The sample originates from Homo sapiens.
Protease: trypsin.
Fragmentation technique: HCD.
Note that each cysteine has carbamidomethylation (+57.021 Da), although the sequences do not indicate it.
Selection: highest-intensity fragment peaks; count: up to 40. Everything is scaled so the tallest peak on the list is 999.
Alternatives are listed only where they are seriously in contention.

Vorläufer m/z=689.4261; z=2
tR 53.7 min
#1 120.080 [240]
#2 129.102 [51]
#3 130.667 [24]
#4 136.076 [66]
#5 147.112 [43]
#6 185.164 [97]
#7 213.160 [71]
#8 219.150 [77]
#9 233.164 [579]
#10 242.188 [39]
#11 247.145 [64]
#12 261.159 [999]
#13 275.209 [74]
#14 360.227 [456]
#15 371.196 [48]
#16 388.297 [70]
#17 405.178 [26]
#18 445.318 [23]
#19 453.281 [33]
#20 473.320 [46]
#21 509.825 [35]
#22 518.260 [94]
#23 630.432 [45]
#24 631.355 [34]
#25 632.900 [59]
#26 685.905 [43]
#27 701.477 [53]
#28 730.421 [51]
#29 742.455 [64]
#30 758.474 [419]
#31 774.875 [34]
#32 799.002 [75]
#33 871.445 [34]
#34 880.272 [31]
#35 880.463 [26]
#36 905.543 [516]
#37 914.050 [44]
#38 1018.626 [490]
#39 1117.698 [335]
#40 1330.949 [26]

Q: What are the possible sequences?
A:
  LFVLFGAEILKK (confidence 0.99)

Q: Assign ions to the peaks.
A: [(120.080, "Imm-F"), (129.102, "y1-H2O"), (147.112, "y1"), (185.164, "internal-VL-CO"), (213.160, "internal-VL"), (219.150, "internal-FV-CO"), (233.164, "a2"), (242.188, "internal-LK"), (247.145, "internal-FV"), (261.159, "b2"), (275.209, "y2"), (360.227, "b3"), (388.297, "y3"), (405.178, "internal-FGAE"), (453.281, "y8++"), (509.825, "y9++"), (730.421, "b7-H2O"), (758.474, "y7"), (905.543, "y8"), (1018.626, "y9"), (1117.698, "y10")]

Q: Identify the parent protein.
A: Transaldolase (TALDO1, P37837), residues 87 to 98.

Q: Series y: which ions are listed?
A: y1, y2, y3, y7, y8, y9 and y10.

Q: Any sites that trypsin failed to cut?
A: Yes, 1; the enzyme did not cut after K11.